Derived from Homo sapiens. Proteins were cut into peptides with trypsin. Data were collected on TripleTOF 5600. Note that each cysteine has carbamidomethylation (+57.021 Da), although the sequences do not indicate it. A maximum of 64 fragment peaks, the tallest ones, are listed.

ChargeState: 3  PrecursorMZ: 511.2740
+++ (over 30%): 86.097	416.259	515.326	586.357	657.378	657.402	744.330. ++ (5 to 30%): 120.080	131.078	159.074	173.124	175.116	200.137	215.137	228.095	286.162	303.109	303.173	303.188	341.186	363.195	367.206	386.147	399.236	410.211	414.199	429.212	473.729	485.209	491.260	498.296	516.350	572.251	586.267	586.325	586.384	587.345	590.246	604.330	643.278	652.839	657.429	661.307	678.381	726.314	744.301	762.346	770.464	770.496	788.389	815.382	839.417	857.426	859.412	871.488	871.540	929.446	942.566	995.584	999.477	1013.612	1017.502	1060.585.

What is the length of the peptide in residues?
The peptide has 15 residues.

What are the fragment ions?
175.12 [y1], 303.17 [y2], 416.26 [y3], 515.33 [y4], 586.36 [y5], 657.40 [y6], 770.50 [y7], 871.54 [y8], 942.57 [y9], 1013.61 [y10], 159.07 [b2], 590.25 [b6], 661.31 [b7], 762.35 [b8], 1017.50 [b11], 399.24 [y3-NH3], 498.30 [y4-NH3], 995.58 [y10-H2O], 678.38 [y13-H2O²⁺], 228.10 [b3-H2O], 341.19 [b4-H2O], 572.25 [b6-H2O], 643.28 [b7-H2O], 744.33 [b8-H2O], 857.43 [b9-H2O], 999.48 [b11-H2O], 215.14 [internal TL], 303.11 [internal CAA], 86.10 [imm. L/I]

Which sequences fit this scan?
SASLCAATLAAVLQR
Estimated confidence: very high, 99%

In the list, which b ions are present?
b2, b6, b7, b8 and b11.

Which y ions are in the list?
y1, y2, y3, y4, y5, y6, y7, y8, y9 and y10.

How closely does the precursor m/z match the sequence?
Against the calculated m/z of 511.2802, the error is -12.2 ppm.